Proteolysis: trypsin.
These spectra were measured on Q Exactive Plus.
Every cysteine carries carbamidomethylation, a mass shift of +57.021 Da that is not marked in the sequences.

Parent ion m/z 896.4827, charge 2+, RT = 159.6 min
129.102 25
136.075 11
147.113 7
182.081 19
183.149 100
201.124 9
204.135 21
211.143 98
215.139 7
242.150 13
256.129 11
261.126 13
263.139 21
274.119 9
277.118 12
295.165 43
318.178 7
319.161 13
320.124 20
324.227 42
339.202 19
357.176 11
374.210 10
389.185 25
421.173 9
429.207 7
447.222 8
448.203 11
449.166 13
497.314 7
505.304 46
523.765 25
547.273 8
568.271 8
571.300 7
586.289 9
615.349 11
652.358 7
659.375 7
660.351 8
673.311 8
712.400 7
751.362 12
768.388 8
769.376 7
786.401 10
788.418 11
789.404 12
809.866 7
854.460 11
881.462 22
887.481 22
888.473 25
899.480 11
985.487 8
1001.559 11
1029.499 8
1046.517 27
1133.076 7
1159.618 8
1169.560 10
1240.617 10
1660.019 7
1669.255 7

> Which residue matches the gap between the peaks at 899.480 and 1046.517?
That is a gap of 147.037, so it matches methionine (M) with oxidation (residue mass 147.035).

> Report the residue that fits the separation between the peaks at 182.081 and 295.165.
Measured gap 113.084 versus residue mass 113.084: a match to leucine or isoleucine (L/I).

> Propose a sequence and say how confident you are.
QDLTQSLIM(ox)IQPILY (prob. 99%)

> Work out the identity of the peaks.
y1 = 182.081; y2 = 295.165; y4 = 505.304; b3 = 357.176; b5 = 586.289; b6 = 673.311; b7 = 786.401; b8 = 899.480; b9 = 1046.517; b10 = 1159.618; b5-H2O = 568.271; b7-H2O = 768.388; b7-NH3 = 769.376; b8-H2O = 881.462; b9-NH3 = 1029.499; precursor-H2O 2+ = 887.481; internal PIL = 324.227; internal IQP = 339.202; internal LIM(ox) = 374.210; internal M(ox)IQ = 389.185; imm Y = 136.075